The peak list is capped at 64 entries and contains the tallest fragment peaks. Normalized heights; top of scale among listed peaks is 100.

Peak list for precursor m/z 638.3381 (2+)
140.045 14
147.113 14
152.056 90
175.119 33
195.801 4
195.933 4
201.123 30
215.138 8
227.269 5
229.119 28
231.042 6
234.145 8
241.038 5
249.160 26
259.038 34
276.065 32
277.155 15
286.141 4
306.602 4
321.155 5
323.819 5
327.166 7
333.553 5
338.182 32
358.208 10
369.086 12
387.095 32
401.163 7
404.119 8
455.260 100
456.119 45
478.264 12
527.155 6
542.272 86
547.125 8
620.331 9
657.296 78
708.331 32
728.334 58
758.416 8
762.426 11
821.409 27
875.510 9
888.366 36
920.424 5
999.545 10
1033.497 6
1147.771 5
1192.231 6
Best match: (fo)-SIGDIGHLPPNK 0.45; or S(fo)IGDIGHLPPNK 0.35
The site of the modification is ambiguous.
Source protein: Serine/threonine-protein phosphatase Pgam5, mitochondrial (pgam-5, Q09422)
Residues: 269-280
Species: Caenorhabditis elegans
Precursor neutral mass: 1274.662 Da
Assigned peaks (first sequence): 455.26 (y4) | 708.33 (b7) | 201.12 (a2) | 229.12 (b2) | 821.41 (b8) | 147.11 (y1) | 762.43 (y7) | 358.21 (y3) | 875.51 (y8) | 401.16 (b4) | 286.14 (b3)

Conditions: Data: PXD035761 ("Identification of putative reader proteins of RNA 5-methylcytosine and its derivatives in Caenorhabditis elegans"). The specimen is from Caenorhabditis elegans. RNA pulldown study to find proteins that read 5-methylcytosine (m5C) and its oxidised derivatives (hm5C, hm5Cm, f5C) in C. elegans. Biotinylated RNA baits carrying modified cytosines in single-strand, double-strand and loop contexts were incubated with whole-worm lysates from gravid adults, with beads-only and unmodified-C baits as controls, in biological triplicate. The proteins underwent trypsin digestion. The spectra were recorded on Q Exactive. The software merged each recognised isotope cluster into one peak at charge 1.